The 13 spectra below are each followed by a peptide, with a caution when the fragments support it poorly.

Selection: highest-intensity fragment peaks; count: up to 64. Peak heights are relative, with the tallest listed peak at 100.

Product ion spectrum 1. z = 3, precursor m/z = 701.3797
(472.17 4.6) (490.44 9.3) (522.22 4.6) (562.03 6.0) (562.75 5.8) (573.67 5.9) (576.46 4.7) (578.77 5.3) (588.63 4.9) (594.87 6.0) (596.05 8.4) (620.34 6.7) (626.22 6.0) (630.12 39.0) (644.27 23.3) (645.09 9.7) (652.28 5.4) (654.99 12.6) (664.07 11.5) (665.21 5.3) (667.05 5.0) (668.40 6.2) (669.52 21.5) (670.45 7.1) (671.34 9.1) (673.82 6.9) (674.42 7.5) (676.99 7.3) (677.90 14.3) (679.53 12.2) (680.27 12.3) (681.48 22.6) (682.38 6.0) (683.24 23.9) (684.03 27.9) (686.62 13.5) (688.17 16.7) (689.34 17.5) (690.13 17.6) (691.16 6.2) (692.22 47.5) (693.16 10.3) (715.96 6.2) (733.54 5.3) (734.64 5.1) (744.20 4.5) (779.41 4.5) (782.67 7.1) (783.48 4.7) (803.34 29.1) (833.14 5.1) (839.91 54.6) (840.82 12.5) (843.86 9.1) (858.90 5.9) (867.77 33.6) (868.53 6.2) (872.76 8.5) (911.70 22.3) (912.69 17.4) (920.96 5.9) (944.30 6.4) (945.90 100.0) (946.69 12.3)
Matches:
#1 IVGVEPTESNVLSGGKPGPHK, 90%
Bond coverage: 5 of 20
Ions assigned:
* 596.05 = y_12++
* 692.22 = b_14++
* 803.34 = y_16++
* 867.77 = y_17++
* 945.90 = y_19++

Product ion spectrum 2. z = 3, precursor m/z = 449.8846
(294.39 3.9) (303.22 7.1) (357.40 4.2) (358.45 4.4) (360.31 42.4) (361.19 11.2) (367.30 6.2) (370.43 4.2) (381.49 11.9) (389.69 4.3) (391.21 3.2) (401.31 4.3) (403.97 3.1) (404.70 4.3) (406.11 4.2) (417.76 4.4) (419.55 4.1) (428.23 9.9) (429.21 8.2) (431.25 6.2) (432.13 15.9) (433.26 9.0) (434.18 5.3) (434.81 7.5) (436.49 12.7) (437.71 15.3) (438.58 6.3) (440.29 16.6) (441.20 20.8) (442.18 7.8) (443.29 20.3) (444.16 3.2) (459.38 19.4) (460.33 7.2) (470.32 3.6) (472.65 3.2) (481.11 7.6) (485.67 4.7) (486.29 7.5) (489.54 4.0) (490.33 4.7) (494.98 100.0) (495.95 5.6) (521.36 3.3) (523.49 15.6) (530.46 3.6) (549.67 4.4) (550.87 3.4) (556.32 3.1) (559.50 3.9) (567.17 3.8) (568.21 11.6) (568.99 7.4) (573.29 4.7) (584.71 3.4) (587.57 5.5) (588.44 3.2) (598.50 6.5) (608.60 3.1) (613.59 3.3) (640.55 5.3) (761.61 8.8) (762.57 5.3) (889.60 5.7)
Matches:
#1 DRPDGGYQVGGAR, 99%
Bond coverage: 5 of 12
Source protein: Uncharacterized protein (SELMODRAFT_131954, D8T4T5)
Ions assigned:
* 303.22 = y_3
* 360.31 = y_4
* 361.19 = y_4 isotope
* 381.49 = b_7++
* 436.49 = b_8-H2O++
* 459.38 = y_5
* 460.33 = y_5 isotope
* 490.33 = y_10++
* 494.98 = b_9++
* 523.49 = b_10++

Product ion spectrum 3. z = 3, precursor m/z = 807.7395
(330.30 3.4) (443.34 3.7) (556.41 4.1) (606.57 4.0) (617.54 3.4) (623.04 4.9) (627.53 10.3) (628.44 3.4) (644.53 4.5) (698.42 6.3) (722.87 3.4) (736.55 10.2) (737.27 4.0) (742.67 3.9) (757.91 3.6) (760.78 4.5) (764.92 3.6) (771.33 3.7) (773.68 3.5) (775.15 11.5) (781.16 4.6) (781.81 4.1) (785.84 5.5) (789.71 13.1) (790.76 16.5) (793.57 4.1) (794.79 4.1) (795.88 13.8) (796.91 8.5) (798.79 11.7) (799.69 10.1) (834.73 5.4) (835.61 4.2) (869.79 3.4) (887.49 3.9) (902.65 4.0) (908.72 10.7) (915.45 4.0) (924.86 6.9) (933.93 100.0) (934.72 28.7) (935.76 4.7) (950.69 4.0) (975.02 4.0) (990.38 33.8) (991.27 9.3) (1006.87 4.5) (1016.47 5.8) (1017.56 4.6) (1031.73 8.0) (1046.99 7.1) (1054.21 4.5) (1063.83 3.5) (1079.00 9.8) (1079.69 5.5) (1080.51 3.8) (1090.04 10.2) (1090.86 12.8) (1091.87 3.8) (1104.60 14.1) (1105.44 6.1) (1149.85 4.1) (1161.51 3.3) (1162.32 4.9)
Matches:
#1 VDDILPTHEEIKEEESIEPAK, 99%
Bond coverage: 6 of 20
Ions assigned:
* 330.30 = b_3
* 443.34 = b_4
* 556.41 = b_5
* 736.55 = y_19+++ or b_7-H2O
* 775.15 = y_20+++
* 933.93 = y_16++
* 990.38 = y_17++
* 1031.73 = y_9
* 1054.21 = b_18++

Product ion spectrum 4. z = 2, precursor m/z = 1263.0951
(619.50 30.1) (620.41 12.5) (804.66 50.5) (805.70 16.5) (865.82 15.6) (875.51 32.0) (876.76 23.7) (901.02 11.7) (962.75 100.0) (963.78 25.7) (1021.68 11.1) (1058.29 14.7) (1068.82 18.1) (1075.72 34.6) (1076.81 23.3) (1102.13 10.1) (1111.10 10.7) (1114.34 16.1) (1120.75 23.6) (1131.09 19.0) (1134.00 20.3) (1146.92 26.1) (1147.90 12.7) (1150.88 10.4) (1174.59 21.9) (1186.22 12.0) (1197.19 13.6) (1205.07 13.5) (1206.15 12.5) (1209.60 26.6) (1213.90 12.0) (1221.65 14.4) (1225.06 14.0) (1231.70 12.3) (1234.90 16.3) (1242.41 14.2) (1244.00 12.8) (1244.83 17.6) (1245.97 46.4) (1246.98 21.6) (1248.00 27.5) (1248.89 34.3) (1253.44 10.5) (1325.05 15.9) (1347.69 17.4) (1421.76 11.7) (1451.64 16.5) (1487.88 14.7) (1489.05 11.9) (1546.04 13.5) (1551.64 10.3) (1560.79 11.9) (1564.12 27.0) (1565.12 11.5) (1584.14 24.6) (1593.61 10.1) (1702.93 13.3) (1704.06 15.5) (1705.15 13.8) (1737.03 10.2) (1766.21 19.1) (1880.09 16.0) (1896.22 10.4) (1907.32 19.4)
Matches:
#1 DGSGTIDDM[+15.9949]ELQTALSAGQPFSLR, 90%
Bond coverage: 10 of 23
Source protein: EF-hand domain-containing protein (SELMODRAFT_58941, D8RZA0)
Ions assigned:
* 619.50 = y_5
* 620.41 = y_5 isotope
* 804.66 = y_7
* 805.70 = y_7 isotope
* 875.51 = y_8
* 962.75 = y_9
* 963.78 = y_9 isotope
* 1075.72 = y_10
* 1076.81 = y_10 isotope
* 1134.00 = y_21++
* 1146.92 = y_11
* 1147.90 = y_11 isotope
* 1150.88 = b_11
* 1248.00 = y_12
* 1546.04 = b_15-H2O
* 1704.06 = b_17-H2O
* 1705.15 = b_17-H2O isotope
* 1880.09 = y_17

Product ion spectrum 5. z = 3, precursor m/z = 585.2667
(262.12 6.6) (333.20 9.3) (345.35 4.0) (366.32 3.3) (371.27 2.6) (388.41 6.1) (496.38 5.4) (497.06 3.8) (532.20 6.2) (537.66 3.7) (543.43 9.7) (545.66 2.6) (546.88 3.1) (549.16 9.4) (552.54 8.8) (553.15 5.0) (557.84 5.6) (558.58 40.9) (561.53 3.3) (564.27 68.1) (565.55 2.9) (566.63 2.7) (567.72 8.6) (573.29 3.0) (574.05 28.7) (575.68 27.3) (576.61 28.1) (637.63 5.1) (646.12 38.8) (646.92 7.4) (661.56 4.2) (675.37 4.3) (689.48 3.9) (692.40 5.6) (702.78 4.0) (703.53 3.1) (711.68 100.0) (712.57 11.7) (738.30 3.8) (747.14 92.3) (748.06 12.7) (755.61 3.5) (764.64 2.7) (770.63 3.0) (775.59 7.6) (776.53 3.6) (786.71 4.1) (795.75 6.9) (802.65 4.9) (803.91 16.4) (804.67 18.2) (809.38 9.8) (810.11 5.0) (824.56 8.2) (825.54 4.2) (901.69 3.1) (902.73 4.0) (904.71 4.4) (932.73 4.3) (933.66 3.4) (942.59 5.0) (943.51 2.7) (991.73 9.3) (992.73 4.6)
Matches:
#1 M[+15.9949]NAMNNASENASDLKK, 99%
Bond coverage: 10 of 15
Ions assigned:
* 262.12 = b_2
* 333.20 = b_3
* 496.38 = y_9++
* 574.05 = b_11-H2O++
* 646.12 = y_12++
* 661.56 = y_6
* 692.40 = b_6
* 711.68 = y_13++
* 747.14 = y_14++
* 775.59 = y_7
* 776.53 = y_7 isotope
* 803.91 = y_15++
* 804.67 = b_15++
* 904.71 = y_8
* 991.73 = y_9
* 992.73 = y_9 isotope

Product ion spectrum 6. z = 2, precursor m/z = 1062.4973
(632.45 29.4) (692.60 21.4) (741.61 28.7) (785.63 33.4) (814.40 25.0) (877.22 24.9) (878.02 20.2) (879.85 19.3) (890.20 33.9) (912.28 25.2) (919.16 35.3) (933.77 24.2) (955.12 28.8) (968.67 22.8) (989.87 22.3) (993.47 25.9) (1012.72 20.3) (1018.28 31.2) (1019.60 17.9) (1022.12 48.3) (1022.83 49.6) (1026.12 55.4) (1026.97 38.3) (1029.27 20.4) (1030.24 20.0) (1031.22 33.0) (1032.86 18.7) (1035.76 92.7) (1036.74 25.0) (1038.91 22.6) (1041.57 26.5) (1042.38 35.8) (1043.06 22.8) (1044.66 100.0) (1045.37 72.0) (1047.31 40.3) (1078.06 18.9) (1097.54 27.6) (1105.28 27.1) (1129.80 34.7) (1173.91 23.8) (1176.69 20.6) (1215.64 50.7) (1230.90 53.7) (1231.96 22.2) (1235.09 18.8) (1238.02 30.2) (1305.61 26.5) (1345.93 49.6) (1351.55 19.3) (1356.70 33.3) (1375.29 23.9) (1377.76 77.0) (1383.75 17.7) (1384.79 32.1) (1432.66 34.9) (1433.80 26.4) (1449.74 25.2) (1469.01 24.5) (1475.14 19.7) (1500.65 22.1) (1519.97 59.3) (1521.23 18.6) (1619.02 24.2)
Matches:
#1 DGYAVVSSDGPGDYPVVAEAR, 90%
Bond coverage: 8 of 20
Ions assigned:
* 692.60 = b_7
* 741.61 = y_7
* 1019.60 = y_9
* 1173.91 = y_11
* 1230.90 = y_12
* 1231.96 = y_12 isotope
* 1345.93 = y_13
* 1383.75 = b_14
* 1432.66 = y_14
* 1433.80 = y_14 isotope
* 1519.97 = y_15
* 1619.02 = y_16

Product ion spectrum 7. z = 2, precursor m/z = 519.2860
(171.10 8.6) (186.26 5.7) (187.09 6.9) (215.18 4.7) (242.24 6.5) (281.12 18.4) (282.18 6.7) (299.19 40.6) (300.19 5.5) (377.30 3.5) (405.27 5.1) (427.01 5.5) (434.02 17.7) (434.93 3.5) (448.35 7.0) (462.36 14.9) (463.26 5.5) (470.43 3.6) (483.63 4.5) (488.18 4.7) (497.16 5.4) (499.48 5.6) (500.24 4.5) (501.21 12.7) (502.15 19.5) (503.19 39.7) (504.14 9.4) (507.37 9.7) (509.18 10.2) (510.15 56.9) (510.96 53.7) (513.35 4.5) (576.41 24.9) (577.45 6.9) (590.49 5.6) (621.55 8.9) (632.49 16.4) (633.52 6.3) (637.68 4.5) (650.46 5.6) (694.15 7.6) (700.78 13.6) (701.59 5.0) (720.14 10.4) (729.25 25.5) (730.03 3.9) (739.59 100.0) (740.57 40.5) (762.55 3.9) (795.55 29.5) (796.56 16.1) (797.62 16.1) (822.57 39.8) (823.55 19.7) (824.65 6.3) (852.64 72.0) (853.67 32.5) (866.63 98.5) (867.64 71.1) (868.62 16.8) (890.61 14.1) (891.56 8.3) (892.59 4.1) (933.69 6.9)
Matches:
#1 NALYQSTIK, 95%
Bond coverage: 4 of 8
Ions assigned:
* 186.26 = b_2
* 242.24 = y_2-H2O
* 281.12 = b_3-H2O
* 299.19 = b_3
* 427.01 = y_7++
* 448.35 = y_4
* 462.36 = b_4
* 463.26 = b_4 isotope
* 510.15 = p-H2O++
* 576.41 = y_5
* 577.45 = y_5 isotope
* 590.49 = b_5
* 739.59 = y_6
* 740.57 = y_6 isotope
* 852.64 = y_7
* 853.67 = y_7 isotope

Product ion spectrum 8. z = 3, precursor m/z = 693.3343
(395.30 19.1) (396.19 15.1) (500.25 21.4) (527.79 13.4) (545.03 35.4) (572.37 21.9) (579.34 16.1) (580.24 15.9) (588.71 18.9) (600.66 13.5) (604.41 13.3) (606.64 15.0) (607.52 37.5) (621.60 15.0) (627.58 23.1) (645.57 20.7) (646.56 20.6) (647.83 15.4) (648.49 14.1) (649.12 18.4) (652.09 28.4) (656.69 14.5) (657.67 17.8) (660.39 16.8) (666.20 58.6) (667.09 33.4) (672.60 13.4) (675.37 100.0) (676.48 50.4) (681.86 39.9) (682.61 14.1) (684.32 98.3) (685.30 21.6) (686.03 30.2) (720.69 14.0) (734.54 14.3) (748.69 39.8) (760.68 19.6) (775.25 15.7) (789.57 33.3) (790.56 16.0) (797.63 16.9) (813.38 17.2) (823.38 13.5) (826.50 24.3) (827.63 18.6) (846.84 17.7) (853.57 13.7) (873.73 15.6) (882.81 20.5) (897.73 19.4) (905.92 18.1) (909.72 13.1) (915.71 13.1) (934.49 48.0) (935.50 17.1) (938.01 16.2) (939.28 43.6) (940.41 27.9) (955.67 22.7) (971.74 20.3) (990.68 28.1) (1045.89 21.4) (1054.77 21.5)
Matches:
#1 KPDM[+15.9949]FLPNESGGPVYDPAK, 90%
Bond coverage: 5 of 18
Ions assigned:
* 545.03 = b_9++
* 588.71 = b_10++
* 645.57 = b_12++
* 666.20 = y_13++
* 748.69 = b_6
* 789.57 = y_7
* 790.56 = y_7 isotope
* 882.81 = b_16++
* 990.68 = y_10

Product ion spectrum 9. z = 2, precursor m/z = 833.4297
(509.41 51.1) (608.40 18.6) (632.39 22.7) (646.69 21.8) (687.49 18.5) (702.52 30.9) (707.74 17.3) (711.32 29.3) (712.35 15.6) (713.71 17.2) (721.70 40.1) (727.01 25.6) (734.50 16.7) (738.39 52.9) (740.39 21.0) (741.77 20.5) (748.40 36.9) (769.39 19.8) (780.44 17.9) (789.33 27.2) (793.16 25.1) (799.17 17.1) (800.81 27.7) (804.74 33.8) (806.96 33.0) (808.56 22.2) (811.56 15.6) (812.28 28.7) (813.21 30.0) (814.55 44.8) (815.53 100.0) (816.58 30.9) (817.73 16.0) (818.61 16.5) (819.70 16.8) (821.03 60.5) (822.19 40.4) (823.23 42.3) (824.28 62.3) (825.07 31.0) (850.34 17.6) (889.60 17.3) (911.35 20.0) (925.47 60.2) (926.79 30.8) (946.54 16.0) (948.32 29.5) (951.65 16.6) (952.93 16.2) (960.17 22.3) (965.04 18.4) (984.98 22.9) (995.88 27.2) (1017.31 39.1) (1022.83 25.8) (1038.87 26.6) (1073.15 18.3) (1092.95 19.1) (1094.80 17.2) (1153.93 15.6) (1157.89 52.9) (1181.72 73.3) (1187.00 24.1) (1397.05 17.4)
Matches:
#1 AVVDQDLGM[+15.9949]LVFTGGK, 99%
Bond coverage: 8 of 15
Source protein: Uncharacterized protein (SELMODRAFT_271396, D8S8M5)
Ions assigned:
* 509.41 = y_5
* 608.40 = y_6
* 721.70 = y_7
* 741.77 = b_7
* 748.40 = y_14++
* 780.44 = b_8-H2O
* 824.28 = p-H2O++
* 925.47 = y_9
* 1038.87 = y_10
* 1153.93 = y_11
* 1157.89 = b_11
* 1397.05 = y_13

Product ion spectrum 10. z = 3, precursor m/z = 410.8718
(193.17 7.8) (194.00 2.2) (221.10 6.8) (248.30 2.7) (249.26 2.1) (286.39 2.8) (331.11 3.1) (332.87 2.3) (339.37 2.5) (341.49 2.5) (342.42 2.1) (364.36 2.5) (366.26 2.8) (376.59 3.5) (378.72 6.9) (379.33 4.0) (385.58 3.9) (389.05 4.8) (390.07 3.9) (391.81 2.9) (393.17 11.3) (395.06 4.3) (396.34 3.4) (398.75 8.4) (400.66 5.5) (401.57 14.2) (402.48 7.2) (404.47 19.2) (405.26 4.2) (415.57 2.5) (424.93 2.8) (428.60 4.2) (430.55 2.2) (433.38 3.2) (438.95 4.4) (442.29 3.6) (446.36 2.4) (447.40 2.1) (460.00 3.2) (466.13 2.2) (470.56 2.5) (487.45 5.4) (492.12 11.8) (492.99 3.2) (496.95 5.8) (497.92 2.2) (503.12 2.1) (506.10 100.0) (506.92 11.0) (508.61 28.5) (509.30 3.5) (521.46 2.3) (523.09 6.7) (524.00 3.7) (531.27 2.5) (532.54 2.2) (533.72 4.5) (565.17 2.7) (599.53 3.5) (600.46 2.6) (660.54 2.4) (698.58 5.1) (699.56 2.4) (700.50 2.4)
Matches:
#1 GYYKDEVQTK, 75%
#2 none of these, 25%
Ions assigned:
* 221.10 = b_2
* 492.12 = b_8++
* 506.10 = y_8++

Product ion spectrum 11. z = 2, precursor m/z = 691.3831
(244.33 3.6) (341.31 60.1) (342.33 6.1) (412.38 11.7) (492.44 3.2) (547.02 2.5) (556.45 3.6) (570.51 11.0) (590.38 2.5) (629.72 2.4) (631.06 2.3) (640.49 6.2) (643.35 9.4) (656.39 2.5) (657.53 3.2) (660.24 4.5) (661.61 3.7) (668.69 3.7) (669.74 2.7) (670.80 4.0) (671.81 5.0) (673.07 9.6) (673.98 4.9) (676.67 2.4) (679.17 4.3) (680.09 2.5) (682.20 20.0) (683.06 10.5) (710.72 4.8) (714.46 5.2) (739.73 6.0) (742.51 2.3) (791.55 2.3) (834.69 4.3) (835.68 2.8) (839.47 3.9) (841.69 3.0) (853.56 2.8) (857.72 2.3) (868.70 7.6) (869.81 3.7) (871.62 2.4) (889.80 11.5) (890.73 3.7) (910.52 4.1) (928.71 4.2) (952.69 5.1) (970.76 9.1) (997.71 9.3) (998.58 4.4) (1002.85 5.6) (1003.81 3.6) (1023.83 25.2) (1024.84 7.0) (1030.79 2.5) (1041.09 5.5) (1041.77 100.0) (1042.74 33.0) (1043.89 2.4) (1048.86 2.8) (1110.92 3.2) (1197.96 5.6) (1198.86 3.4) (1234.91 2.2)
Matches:
#1 ALSIEEVEVAPPK, 99%
Bond coverage: 8 of 12
Source protein: S-(hydroxymethyl)glutathione dehydrogenase (SELMODRAFT_118490, D8RRY0)
Ions assigned:
* 341.31 = y_3
* 412.38 = y_4
* 640.49 = y_6
* 643.35 = b_6
* 739.73 = y_7
* 742.51 = b_7
* 853.56 = b_8-H2O
* 868.70 = y_8
* 869.81 = y_8 isotope
* 871.62 = b_8
* 952.69 = b_9-H2O
* 970.76 = b_9
* 997.71 = y_9
* 998.58 = y_9 isotope
* 1023.83 = b_10-H2O
* 1024.84 = b_10-H2O isotope
* 1041.77 = b_10
* 1042.74 = b_10 isotope
* 1197.96 = y_11
* 1198.86 = y_11 isotope

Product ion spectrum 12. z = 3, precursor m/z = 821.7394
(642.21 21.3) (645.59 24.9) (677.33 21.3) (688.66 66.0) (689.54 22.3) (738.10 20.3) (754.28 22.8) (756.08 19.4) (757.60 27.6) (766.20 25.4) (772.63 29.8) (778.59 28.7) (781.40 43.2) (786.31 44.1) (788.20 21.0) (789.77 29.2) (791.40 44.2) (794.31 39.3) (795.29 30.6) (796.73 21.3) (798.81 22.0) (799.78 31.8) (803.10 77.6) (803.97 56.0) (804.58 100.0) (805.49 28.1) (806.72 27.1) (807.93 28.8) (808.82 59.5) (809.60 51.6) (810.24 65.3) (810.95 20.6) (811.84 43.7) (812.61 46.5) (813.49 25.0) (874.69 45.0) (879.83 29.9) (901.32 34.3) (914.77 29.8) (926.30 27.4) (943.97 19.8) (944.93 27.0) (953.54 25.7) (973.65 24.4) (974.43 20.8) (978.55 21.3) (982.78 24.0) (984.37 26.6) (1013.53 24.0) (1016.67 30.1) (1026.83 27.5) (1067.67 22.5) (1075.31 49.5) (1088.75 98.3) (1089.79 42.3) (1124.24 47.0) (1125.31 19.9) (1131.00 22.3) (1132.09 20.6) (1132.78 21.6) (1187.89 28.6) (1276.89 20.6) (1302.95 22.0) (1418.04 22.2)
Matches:
#1 RFEIVTGAVDVDDNKGEAEAEAK, 90%
Bond coverage: 8 of 22
Ions assigned:
* 645.59 = b_5
* 688.66 = y_13++
* 757.60 = b_14-H2O++
* 804.58 = y_8
* 805.49 = y_8 isotope
* 874.69 = b_8
* 973.65 = b_9
* 1088.75 = b_10
* 1089.79 = b_10 isotope
* 1187.89 = b_11
* 1276.89 = y_12
* 1302.95 = b_12
* 1418.04 = b_13

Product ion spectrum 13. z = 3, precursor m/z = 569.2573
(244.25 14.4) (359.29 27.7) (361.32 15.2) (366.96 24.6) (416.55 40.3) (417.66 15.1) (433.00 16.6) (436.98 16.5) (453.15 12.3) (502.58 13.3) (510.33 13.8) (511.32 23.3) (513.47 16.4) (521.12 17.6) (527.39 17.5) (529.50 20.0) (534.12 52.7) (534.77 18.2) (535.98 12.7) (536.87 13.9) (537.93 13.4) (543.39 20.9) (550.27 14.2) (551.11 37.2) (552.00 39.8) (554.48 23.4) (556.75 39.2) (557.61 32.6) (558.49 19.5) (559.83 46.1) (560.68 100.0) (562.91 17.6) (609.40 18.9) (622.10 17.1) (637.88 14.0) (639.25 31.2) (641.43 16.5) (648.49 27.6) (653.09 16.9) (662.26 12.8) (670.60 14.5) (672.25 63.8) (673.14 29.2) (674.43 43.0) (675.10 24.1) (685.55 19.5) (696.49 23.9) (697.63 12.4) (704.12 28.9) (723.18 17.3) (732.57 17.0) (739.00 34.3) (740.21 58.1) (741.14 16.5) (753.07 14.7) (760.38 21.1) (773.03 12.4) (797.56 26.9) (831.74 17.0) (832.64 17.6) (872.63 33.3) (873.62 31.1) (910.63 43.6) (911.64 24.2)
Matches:
#1 DALNSAIDEEM[+15.9949]AADPK, 90%
Bond coverage: 6 of 15
Ions assigned:
* 244.25 = y_2
* 359.29 = y_3
* 511.32 = y_9++
* 639.25 = b_12++
* 648.49 = y_6
* 674.43 = b_13++
* 685.55 = b_7
* 704.12 = y_13++
* 760.38 = y_14++ or y_7-NH3

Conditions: Sampled organism(s): Selaginella moellendorffii. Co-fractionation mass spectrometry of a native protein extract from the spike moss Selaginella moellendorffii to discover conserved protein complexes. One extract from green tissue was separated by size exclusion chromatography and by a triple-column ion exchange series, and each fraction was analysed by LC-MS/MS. Peptides were generated by digestion with trypsin. Acquired on Orbitrap Fusion Lumos. The fragment scans are low resolution (about ±0.5 m/z).